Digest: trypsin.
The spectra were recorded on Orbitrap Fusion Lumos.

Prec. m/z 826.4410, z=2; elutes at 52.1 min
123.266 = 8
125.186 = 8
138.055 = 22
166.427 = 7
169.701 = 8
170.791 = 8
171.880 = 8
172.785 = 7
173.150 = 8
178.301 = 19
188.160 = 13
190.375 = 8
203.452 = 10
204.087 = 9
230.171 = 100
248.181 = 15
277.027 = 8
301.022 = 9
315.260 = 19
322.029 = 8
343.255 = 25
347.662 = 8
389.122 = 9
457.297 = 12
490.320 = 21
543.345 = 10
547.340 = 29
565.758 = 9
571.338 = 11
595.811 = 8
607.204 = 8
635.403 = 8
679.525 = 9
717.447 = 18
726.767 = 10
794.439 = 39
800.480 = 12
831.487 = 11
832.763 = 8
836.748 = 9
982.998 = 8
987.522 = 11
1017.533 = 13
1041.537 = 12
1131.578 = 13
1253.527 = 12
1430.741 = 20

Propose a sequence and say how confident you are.
* [+229.1629]-LNNC[+57.0215]GM[+15.9949]GIGGGK[+229.1629] (very high)

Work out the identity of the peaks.
intact tag (230.171) | p-CH4SO++ (794.439) | y4 (547.340) | b1 (343.255) | y3 (490.320) | a1 (315.260) | y6 (717.447) | y9-CH4SO (1017.533) | y10-CH4SO (1131.578) | b2 (457.297) | b8-CH4SO (1041.537) | y7-CH4SO (800.480) | b3 (571.338) | a3 (543.345) | int. NNC[+57.0215] (389.122)

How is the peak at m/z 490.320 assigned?
m/z 490.320 is labelled y3, which refers to the last 3 residues (GGK), charge 1+.

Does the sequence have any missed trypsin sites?
No missed sites.

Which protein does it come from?
Ran GTPase-activating protein 1 (Rangap1, P46061), residues 149 to 160.